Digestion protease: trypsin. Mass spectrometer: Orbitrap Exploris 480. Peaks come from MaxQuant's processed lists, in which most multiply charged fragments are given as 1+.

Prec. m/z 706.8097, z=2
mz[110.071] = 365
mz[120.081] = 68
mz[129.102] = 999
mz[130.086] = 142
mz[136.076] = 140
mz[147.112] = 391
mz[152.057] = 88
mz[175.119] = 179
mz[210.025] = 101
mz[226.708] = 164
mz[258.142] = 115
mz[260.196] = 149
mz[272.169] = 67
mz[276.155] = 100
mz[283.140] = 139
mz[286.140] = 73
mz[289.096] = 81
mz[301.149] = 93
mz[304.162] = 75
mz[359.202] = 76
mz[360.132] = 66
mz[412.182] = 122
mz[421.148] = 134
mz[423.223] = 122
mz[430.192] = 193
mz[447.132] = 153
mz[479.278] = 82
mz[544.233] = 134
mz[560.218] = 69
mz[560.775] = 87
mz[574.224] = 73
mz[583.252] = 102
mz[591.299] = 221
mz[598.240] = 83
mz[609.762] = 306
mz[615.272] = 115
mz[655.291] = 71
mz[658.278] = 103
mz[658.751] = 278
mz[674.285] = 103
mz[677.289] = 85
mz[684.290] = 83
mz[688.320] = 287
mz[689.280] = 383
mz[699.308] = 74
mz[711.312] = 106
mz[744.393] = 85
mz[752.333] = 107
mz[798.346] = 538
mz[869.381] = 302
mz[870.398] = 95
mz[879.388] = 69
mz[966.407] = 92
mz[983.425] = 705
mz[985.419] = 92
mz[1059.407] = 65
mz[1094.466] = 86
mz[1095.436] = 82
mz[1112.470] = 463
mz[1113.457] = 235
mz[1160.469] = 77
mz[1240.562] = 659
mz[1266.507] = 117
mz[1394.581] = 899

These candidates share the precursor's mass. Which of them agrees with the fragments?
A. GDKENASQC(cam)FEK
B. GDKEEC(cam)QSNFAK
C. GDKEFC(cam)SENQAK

A

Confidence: firm
Peaks accounted for: 147.112 (y1) | 276.155 (y2) | 423.223 (y3) | 583.252 (y4) | 711.312 (y5) | 798.346 (y6) | 869.381 (y7) | 983.425 (y8) | 1112.470 (y9) | 1240.562 (y10) | 301.149 (b3) | 430.192 (b4) | 544.233 (b5) | 615.272 (b6) | 1266.507 (b11) | 129.102 (y1-H2O) | 130.086 (y1-NH3) | 258.142 (y2-H2O) | 966.407 (y8-NH3) | 1094.466 (y9-H2O) | 1095.436 (y9-NH3) | 283.140 (b3-H2O) | 412.182 (b4-H2O) | 598.240 (b6-NH3) | 684.290 (b7-H2O) | 289.096 (internal-QC(cam)) | 120.081 (immonium F)